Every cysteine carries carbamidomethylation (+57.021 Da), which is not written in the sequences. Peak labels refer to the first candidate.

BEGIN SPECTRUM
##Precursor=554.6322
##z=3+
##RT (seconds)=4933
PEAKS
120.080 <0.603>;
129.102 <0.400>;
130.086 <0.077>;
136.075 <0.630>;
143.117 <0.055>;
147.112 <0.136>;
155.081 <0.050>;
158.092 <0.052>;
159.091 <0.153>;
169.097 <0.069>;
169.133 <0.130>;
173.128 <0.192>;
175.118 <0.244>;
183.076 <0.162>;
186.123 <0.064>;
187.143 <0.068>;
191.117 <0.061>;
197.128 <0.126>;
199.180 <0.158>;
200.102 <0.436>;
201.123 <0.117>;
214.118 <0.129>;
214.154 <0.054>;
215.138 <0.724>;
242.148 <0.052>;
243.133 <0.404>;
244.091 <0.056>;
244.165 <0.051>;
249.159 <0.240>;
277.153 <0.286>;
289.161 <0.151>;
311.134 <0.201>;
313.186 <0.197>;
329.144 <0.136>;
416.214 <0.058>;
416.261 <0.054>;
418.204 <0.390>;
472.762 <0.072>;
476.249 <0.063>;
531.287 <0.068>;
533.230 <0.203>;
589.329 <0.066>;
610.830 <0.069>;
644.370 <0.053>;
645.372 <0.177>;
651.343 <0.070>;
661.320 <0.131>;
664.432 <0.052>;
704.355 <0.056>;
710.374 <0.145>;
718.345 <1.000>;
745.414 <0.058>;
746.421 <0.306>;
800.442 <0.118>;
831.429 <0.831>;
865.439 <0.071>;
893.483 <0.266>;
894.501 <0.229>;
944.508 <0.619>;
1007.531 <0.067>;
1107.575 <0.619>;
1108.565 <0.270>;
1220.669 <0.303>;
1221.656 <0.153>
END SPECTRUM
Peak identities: 175.118 y1, 289.161 y3, 418.204 y4, 533.230 y5, 661.320 y6, 718.345 y7, 831.429 y8, 416.214 y8^2+, 944.508 y9, 472.762 y9^2+, 1107.575 y10, 1220.669 y11, 610.830 y11^2+, 710.374 y13^2+, 243.133 b2, 158.092 y1-NH3, 215.138 a2, 186.123 internal-GK, 200.102 internal-AQ, 214.154 internal-QI-CO, 242.148 internal-QI, 244.091 internal-EGG, 249.159 internal-IY-CO, 277.153 internal-IY, 311.134 internal-EAQ-H2O, 313.186 internal-AQI, 329.144 internal-EAQ, 476.249 internal-AQIY, 136.075 immonium Y
ID: IEAQIYLLGKDEGGR, 0.99
Mods: none | Chemical formula: C73H120N20O24 | Precursor error: -2.2 ppm | Intensity explained: 63% | Cleavages seen: 11 of 14 | From protein: Elongation factor Tu, mitochondrial (MEDL_8704, A0A8S3QDV1) | Protein's organism: Mytilus edulis | Precursor neutral mass: 1660.875 Da

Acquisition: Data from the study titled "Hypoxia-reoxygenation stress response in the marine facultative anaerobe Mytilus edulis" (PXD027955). The biological source of the sample is Mytilus edulis. Sample conditions: material: digestive gland mitochondria; extract: phosphoprotein enrichment; treatment: normoxic control. Proteolysis: trypsin. Tandem mass spectra were obtained on Q Exactive.